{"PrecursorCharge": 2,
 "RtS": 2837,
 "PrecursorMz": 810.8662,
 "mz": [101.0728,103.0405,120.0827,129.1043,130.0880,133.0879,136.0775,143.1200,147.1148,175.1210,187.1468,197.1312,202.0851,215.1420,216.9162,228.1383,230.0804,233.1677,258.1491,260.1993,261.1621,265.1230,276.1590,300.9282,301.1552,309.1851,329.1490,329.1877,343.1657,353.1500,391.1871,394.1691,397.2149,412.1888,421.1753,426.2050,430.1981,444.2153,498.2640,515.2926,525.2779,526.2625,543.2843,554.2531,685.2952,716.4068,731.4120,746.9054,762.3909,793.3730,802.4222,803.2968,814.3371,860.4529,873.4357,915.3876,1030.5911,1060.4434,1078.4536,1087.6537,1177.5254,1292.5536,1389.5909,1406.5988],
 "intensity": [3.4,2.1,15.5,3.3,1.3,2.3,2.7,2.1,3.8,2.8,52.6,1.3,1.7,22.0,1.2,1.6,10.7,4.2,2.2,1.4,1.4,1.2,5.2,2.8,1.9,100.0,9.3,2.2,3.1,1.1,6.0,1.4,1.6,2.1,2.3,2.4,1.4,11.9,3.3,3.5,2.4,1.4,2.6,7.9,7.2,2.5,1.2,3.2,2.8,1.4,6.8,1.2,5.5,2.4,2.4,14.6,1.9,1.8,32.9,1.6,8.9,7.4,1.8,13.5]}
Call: TLNDVYTEMYDEK (fairly high, 90%)
Molecular formula: C70H105N15O27S | Calculated mass: 1619.7025 Da | Precursor mass error: +9.5 ppm | Share of listed intensity explained: 58% | Cleavages seen: 11 of 12 | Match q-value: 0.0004
Fragment assignments: 147.11 y1, 276.16 y2, 391.19 y3, 554.25 y4, 685.30 y5, 814.34 y6, 915.39 y7, 1078.45 y8, 1177.53 y9, 1292.55 y10, 1406.60 y11, 215.14 b2, 329.19 b3, 444.22 b4, 543.28 b5, 129.10 y1-H2O, 130.09 y1-NH3, 258.15 y2-H2O, 1060.44 y8-H2O, 197.13 b2-H2O, 426.21 b4-H2O, 525.28 b5-H2O, 526.26 b5-NH3, 187.15 a2, 515.29 a5, 202.09 internal ND-CO, 228.14 internal LN, 230.08 internal ND, 265.12 internal YT, 329.15 internal NDV, 343.17 internal LND, 394.17 internal YTE, 136.08 imm(Y)

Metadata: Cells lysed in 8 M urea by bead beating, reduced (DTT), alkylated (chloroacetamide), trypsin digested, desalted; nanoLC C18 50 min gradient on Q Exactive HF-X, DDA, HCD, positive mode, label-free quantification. Sample details: material: bacterial cells; medium: meat simulation medium; time: exponential growth phase. Proteolysis: trypsin. Acquisition details: instrument Q Exactive HF-X, fragmentation HCD.